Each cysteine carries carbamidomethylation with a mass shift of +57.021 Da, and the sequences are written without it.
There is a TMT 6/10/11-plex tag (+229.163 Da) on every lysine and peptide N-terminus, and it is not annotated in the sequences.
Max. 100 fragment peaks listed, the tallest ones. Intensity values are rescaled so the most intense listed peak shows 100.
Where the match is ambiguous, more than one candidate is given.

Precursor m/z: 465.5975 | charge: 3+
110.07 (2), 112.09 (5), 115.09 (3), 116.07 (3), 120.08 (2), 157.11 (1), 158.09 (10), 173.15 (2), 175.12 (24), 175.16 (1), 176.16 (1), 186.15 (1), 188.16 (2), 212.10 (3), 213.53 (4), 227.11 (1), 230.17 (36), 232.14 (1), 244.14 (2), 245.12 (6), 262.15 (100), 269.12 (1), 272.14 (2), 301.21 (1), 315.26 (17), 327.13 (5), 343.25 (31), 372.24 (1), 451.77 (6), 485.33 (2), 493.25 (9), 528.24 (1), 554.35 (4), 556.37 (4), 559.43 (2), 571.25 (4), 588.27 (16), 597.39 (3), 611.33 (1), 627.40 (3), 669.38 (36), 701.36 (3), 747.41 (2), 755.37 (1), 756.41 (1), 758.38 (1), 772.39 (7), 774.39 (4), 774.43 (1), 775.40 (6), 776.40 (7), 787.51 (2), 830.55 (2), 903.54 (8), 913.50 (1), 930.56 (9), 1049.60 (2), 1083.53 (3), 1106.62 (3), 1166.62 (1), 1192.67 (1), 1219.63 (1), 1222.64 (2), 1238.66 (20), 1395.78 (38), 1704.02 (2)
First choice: KAEDFGNR - 90%
Mods: only the fixed ones
Formula: C55[13C]8H101N15[15N]2O18
Bond coverage: 5 of 7
Precursor neutral mass: 1393.771 Da
Stretches of unproven order: K1-E3
Marked peaks: 230.17 is intact tag; 175.12 is y1; 158.09 is y1-NH3; 493.25 is y4; 451.77 is b4 2+; 112.09 is Imm-R-NH3; 1106.62 is b6; 120.08 is Imm-F; 559.43 is a1; 787.51 is b3; 272.14 is y2-NH3; 1049.60 is b5; 157.11 is y1-H2O

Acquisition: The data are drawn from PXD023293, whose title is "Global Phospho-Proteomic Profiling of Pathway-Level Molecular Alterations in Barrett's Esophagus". The sample derives from Homo sapiens. Experimental condition: material: esophageal biopsy; multiplexed: Barrett's esophagus, paired adjacent normal and non-Barrett's control biopsies. The protease used was trypsin. The mass spectrometer was Q Exactive HF-X. The peak lists were processed by MaxQuant, which moves fragments of known charge to their 1+ m/z.